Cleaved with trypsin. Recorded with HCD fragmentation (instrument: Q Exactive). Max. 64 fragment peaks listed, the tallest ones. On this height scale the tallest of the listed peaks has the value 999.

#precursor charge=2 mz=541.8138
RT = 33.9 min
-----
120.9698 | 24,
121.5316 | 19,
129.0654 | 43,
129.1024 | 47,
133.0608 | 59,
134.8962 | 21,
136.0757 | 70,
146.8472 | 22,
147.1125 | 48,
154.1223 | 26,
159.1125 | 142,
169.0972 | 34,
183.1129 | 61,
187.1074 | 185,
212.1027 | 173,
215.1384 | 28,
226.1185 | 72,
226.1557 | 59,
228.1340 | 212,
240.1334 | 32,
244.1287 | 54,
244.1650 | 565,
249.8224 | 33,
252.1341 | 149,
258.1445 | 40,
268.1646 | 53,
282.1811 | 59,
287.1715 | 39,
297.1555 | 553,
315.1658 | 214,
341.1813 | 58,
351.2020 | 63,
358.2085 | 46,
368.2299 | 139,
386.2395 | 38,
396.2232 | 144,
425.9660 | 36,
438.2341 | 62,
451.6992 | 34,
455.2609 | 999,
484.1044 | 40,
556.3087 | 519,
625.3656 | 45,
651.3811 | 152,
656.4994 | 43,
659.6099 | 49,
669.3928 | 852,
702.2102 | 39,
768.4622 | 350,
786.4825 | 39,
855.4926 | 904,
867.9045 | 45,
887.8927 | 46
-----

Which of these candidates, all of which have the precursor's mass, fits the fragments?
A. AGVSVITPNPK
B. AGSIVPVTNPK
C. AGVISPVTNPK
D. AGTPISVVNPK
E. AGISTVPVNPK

(A)
Counting the matched b and y ions gives 11 for A, 4 for B, 6 for C, 4 for D and 4 for E.

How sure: confident, 99%
Fragment matches: b2+ at 129.0654, y1-H2O+ at 129.1024, y1+ at 147.1125, int VS-CO at 159.1125, int VS-H2O at 169.0972, int VS at 187.1074, int PN at 212.1027, int IT at 215.1384, int GVS-H2O at 226.1185, y2-H2O+ at 226.1557, b3+ at 228.1340, int GVS at 244.1287, y2+ at 244.1650, a4+ at 287.1715, b4-H2O+ at 297.1555, b4+ at 315.1658, y3-NH3+ at 341.1813, y3+ at 358.2085, b5-H2O+ at 396.2232, y4-NH3+ at 438.2341, y4+ at 455.2609, y5+ at 556.3087, y6-H2O+ at 651.3811, y6+ at 669.3928, y7+ at 768.4622, y8+ at 855.4926